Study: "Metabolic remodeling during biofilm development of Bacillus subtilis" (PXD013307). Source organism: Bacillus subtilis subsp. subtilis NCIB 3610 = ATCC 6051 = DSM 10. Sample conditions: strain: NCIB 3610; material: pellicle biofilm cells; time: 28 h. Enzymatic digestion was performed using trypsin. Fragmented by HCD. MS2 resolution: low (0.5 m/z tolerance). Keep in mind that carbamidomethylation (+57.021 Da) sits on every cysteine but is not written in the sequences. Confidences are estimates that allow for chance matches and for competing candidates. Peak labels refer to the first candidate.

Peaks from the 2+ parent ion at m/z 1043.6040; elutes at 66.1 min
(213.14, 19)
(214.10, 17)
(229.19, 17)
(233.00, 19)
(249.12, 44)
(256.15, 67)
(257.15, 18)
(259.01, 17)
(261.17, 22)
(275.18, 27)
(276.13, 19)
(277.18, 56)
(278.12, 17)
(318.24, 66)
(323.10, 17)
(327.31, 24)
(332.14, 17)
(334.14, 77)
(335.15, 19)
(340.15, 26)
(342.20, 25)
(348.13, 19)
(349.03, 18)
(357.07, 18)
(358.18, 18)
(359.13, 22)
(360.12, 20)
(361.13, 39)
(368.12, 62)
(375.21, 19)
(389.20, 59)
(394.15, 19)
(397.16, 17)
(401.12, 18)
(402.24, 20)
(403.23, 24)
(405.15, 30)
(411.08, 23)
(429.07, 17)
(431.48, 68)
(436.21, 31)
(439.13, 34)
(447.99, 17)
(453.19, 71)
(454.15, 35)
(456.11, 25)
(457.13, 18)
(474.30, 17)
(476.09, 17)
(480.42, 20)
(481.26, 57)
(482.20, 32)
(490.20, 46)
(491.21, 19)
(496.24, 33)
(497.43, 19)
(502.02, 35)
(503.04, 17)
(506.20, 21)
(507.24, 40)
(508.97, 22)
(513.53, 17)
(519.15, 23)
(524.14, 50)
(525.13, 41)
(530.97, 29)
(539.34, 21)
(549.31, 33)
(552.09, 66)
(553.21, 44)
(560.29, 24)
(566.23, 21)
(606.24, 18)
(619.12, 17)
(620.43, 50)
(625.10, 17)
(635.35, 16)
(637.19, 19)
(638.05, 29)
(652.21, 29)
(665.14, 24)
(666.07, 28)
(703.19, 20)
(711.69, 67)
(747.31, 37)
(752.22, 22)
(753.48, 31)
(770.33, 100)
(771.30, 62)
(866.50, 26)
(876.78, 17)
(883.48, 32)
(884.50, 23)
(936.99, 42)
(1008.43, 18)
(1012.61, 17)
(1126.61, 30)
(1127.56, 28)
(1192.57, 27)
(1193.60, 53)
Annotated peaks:
mz,ion
275.18,y2 +KK
431.48,y4 +GV
560.29,y5 +E
770.33,y7 +PI
883.48,y8 +L
1012.61,y9 +E
1126.61,y10 +N
711.69,y13²⁺ +PVV
277.18,b2 +IY
334.14,b3 +G
481.26,b4 +F
866.50,y8-NH3
249.12,a2
771.30,y7 13C
884.50,y8 13C
Putative IDs:
  IYGFLAPVVNELPIEGVKK 99%
PTMs: none
Calculated mass: 2085.1874 Da
Error: +2.9 ppm
Cleavages seen: 11 of 18
Source protein: Iron-sulfur cluster assembly protein SufD (sufD, O32165)
Species: Bacillus subtilis
Measured neutral mass: 2085.193 Da
Cleavage: one end was not made by the enzyme
Order not fixed by the main ion series: I1-Y2, L5-A6, P7-V9, P13-I14, G16-V17